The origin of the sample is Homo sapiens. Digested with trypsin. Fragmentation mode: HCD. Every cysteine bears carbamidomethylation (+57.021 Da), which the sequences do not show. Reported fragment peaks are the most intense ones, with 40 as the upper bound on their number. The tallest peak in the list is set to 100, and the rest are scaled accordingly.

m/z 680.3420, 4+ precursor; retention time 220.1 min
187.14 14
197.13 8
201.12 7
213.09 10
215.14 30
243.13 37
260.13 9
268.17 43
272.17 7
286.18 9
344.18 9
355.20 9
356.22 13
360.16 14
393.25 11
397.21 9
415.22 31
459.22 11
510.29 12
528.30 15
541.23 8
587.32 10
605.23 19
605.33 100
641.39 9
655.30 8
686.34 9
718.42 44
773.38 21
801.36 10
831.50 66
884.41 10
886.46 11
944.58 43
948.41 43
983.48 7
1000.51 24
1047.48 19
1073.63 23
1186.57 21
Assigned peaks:
| m/z | ion |
|---|---|
| 686.34 | y6 |
| 773.38 | y7 +S |
| 886.46 | y8 +L |
| 1000.51 | y9 +N |
| 1186.57 | y10 +W |
| 605.23 | b5 |
| 948.41 | b8 +LTE |
| 1047.48 | b9 +V |
| 983.48 | y9-NH3 |
| 801.36 | b7-H2O |
| 884.41 | b8-CH4SO |
| 260.13 | internal TGT |
| 344.18 | internal LTE |
Likeliest peptide: ARDM[Oxidation]DLTEVITGTLWNLSSHDSIK (confidence 90%)
Mods: oxidation on M4
Theoretical neutral mass: 2717.3330 Da
Mass error: +2.1 ppm
Order taken from the database: A1-D5, L6-E8, I10-L14, S19-K24
Further peaks fit a co-eluting peptide: ATLEILIPDFVK, charge 2, m/z 679.90; its peaks: b3 286.18, y3 393.25, b4 415.22, b5 528.30, y5 605.33, y7 831.50, y8 944.58, y9 1073.63